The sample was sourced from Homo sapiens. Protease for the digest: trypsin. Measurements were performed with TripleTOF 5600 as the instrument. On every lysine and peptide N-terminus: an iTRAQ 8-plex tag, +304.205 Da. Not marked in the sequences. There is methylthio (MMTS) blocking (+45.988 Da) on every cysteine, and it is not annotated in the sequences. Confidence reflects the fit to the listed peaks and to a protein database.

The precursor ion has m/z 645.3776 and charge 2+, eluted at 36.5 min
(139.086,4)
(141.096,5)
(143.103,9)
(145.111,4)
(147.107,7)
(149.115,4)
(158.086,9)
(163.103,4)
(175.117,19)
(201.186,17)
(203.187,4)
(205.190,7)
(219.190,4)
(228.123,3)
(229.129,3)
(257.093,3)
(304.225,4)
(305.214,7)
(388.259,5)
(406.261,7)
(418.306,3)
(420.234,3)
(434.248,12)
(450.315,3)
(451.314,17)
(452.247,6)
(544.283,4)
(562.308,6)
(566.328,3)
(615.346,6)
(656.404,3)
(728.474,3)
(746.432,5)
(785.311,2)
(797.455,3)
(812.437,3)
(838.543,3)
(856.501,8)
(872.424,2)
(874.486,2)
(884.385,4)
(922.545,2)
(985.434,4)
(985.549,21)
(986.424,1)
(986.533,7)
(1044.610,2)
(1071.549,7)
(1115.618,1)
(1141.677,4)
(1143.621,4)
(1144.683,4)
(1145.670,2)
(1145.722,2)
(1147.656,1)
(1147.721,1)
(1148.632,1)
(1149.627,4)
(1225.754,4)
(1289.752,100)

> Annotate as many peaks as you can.
y1	175.12
b1	434.25
y8	856.50
a1	406.26
b2	562.31
y6	615.35
b4	746.43
y2-NH3	229.13
y8-NH3 2+	420.23
b5	874.49
b7	1044.61
b8	1115.62

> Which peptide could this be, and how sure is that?
- EQLAQAVAR | almost certain